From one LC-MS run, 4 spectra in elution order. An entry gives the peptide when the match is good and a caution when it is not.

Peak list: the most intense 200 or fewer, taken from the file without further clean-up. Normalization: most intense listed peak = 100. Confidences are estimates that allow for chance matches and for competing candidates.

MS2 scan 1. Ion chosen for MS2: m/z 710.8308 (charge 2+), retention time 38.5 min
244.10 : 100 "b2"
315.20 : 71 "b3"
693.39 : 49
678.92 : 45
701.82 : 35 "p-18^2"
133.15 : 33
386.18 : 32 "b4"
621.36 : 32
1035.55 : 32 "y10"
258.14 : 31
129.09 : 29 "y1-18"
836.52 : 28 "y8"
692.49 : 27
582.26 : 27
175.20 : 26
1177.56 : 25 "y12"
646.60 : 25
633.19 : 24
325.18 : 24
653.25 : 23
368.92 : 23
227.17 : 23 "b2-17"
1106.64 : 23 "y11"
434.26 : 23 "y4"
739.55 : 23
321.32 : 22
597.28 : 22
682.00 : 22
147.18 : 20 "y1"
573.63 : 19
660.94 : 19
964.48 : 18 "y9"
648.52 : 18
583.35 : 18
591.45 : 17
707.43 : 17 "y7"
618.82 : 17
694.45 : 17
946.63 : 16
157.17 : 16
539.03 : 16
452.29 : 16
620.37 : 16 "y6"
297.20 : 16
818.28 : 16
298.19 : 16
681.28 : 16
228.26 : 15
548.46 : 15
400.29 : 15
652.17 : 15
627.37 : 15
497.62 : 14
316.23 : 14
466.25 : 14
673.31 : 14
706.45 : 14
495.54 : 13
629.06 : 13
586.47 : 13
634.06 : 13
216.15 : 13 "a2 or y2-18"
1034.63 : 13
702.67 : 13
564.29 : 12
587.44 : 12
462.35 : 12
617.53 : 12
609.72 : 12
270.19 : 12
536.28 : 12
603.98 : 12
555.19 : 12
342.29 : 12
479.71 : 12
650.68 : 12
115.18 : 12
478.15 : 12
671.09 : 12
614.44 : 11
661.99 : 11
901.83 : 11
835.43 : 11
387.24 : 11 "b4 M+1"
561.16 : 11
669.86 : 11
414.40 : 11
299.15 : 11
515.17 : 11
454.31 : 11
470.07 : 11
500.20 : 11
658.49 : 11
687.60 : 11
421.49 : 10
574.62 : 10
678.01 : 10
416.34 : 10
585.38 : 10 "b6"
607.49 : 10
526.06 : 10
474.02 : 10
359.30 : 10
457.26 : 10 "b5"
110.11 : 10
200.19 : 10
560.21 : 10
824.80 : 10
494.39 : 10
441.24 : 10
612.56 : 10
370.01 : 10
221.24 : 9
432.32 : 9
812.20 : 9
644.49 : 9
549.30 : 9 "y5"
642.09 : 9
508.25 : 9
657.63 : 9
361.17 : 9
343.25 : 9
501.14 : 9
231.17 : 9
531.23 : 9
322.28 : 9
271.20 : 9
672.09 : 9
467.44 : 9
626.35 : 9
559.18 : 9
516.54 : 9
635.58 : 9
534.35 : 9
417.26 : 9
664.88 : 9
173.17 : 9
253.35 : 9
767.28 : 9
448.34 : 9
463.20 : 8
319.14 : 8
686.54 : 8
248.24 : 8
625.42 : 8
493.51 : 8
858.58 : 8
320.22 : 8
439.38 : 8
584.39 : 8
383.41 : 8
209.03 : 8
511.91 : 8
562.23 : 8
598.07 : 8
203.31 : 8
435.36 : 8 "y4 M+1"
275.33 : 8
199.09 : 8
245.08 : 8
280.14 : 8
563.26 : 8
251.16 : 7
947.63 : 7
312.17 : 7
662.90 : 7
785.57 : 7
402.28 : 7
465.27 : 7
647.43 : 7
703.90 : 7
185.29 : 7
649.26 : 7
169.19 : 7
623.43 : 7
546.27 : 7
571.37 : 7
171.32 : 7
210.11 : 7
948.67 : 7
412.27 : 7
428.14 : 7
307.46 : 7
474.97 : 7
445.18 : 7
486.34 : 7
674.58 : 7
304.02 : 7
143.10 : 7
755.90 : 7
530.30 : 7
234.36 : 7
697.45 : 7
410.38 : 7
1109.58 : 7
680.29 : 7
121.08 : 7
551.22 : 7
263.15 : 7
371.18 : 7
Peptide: DQAAAQESAN[Deamidated]LSSK
How sure: high
Other contenders: DQAAAQ[Deamidated]ESANLSSK [very low]
Elemental formula: C56H93N17O26
Theoretical neutral mass: 1419.6478 Da

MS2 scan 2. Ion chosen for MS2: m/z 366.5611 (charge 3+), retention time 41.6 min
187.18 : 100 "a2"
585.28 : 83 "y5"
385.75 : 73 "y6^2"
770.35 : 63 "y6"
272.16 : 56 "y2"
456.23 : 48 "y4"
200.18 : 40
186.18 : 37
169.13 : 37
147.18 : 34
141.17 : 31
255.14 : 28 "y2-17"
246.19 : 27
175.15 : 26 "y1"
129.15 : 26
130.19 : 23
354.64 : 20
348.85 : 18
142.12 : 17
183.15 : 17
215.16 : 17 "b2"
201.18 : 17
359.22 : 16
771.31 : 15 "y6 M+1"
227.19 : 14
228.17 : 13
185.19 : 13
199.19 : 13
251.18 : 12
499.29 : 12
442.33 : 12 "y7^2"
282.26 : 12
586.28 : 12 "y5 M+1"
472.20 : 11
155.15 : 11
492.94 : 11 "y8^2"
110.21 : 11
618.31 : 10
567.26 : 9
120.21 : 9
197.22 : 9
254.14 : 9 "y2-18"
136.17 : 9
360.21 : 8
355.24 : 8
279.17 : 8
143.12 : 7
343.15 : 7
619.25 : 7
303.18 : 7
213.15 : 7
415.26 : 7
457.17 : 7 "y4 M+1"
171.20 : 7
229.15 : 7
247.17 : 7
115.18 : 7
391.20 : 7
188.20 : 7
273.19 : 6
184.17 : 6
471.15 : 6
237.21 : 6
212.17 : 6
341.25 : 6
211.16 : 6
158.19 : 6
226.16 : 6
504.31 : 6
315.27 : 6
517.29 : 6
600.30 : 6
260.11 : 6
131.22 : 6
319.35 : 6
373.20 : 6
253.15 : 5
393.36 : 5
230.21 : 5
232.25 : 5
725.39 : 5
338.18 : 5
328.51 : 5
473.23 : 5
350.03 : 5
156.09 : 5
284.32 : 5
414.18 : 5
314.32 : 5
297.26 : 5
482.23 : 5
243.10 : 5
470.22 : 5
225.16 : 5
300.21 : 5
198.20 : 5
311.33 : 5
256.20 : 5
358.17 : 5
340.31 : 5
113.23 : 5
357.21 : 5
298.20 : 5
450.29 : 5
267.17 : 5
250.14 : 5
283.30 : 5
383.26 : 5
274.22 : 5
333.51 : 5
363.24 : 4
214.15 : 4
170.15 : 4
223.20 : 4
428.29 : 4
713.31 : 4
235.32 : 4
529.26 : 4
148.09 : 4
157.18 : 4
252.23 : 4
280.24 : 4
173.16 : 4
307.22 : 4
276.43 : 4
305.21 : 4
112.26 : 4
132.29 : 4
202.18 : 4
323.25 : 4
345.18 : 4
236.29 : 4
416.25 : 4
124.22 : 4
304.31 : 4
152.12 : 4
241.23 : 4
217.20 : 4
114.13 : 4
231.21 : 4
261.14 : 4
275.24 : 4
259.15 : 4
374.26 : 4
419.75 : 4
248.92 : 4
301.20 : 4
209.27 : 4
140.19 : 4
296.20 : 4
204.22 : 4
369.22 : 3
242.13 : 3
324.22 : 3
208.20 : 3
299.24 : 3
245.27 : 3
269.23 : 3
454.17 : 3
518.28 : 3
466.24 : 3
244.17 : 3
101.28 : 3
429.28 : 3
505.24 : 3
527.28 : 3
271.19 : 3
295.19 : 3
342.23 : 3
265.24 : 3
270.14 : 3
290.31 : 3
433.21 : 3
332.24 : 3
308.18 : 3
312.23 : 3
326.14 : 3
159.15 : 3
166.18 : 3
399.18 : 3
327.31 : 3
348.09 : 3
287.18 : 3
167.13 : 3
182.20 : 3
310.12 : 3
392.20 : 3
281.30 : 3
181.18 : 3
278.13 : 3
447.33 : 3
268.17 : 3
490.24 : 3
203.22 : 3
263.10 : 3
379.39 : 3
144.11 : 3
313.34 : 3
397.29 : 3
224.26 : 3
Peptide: ITIK[Carbamidomethyl]EAIPR
How sure: moderate

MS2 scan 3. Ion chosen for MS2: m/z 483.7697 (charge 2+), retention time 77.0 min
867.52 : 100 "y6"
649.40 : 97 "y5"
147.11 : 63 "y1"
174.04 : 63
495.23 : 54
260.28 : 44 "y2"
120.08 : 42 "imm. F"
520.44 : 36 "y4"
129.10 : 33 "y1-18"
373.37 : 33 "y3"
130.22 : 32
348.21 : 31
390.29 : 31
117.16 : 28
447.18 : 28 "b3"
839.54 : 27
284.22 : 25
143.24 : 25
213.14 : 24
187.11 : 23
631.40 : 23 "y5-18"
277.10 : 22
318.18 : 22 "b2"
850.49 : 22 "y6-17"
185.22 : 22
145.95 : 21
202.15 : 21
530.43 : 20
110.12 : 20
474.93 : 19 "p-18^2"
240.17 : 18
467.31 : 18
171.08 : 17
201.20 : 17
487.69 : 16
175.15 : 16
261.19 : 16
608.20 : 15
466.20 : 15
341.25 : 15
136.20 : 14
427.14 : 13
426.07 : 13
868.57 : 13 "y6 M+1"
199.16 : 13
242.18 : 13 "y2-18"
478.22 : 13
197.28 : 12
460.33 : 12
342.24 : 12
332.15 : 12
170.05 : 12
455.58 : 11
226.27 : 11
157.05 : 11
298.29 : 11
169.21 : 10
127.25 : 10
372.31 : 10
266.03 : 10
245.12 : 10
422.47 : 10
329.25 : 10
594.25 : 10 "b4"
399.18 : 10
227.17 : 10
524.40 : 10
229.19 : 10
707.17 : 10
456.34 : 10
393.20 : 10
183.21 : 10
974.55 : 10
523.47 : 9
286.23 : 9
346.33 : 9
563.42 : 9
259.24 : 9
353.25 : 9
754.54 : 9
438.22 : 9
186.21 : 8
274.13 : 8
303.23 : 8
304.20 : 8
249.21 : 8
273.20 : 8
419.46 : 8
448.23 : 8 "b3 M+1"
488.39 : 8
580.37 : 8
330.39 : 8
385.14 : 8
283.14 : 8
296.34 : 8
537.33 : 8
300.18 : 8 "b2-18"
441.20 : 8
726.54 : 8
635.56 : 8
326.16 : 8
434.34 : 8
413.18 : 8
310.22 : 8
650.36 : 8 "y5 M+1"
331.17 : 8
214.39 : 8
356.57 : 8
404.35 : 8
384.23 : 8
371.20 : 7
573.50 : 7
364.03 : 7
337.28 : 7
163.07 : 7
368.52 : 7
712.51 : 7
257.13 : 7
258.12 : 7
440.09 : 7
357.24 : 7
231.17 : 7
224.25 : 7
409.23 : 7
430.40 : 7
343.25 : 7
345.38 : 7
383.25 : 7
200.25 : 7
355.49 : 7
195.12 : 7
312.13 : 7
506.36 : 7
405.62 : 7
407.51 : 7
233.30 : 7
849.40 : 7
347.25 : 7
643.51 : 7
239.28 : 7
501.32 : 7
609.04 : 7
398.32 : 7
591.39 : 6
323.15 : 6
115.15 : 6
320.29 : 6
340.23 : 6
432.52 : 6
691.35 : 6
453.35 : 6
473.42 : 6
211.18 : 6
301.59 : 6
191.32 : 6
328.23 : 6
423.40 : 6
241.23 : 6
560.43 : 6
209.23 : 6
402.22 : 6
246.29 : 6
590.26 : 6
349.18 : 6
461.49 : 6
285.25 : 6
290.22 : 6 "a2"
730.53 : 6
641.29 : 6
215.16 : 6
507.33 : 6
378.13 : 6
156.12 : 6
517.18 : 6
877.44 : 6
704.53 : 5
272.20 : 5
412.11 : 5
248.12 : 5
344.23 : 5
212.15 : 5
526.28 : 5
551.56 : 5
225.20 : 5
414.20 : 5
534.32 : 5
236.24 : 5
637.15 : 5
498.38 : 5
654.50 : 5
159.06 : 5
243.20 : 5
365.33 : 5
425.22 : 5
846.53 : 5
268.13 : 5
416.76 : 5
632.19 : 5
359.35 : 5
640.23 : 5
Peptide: VW[Dioxidation]EFLLK
How sure: high
Elemental formula: C48H71N9O12
Theoretical neutral mass: 965.5222 Da
Species: Salmonella phage

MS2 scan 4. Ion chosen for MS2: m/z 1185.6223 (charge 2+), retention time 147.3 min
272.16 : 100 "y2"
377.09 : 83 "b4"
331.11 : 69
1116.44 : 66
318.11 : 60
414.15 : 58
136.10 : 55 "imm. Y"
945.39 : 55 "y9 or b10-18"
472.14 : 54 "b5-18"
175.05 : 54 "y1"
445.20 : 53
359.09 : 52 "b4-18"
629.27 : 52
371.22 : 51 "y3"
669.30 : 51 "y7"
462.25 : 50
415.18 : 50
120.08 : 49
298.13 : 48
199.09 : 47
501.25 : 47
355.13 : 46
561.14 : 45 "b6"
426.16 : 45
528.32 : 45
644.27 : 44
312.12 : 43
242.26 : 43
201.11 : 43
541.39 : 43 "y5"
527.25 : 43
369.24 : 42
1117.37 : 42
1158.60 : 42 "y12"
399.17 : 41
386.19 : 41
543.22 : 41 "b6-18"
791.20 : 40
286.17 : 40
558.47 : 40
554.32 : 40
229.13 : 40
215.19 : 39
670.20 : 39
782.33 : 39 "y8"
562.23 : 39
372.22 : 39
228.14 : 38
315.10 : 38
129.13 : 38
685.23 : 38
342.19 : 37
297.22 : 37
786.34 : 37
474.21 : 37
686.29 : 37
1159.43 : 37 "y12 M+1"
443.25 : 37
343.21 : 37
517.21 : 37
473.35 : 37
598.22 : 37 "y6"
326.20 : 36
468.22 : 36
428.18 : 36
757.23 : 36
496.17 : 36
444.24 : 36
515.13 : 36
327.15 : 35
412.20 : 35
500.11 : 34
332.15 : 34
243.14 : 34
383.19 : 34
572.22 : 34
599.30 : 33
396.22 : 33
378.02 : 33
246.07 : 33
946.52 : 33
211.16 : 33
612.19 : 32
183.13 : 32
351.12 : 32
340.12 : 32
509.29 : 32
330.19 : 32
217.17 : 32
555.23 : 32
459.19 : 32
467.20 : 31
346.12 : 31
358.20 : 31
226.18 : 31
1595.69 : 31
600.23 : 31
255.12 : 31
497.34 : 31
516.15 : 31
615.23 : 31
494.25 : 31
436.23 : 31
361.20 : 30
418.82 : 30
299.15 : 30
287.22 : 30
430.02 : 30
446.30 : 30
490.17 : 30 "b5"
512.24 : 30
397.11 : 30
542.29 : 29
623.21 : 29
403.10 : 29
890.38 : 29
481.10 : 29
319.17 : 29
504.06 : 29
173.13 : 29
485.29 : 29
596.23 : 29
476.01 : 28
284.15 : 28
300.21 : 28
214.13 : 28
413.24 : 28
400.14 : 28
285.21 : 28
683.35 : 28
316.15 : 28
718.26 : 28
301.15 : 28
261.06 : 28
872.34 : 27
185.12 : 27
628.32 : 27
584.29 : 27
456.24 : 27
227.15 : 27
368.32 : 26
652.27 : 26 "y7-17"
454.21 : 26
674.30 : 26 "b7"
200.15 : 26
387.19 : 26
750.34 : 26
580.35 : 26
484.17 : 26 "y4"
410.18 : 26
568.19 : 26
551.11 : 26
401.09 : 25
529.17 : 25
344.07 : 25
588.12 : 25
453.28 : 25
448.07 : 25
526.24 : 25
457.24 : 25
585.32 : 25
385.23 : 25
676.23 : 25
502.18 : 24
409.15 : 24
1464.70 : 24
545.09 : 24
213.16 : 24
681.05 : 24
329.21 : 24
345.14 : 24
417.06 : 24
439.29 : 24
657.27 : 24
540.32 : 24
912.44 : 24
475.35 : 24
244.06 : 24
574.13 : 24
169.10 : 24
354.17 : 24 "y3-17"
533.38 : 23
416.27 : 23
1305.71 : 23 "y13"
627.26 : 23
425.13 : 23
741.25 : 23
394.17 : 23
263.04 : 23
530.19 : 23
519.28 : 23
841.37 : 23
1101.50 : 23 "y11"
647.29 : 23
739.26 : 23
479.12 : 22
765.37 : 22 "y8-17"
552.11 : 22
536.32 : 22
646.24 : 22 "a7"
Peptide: FGGDLALTMGTFGGVYIAGGIVPR as its M+1 isotope
How sure: high
Elemental formula: C109H169N27O30S
Theoretical neutral mass: 2368.2249 Da

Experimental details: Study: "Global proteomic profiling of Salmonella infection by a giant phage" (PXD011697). The sample analysed here came from Salmonella phage SPN3US. The study asks whether mass spectrometry can characterise the proteome of the giant Salmonella phage SPN3US during liquid infection of Salmonella Typhimurium. Cultures were infected with phage or mock-infected with buffer and sampled at several time points after infection. Whole-cell proteins were separated by SDS-PAGE and each lane was cut into slices for LC-MS/MS. Proteins were cut into peptides with trypsin. Instrument = Orbitrap Fusion Lumos. MS2 resolution: low (0.5 m/z tolerance).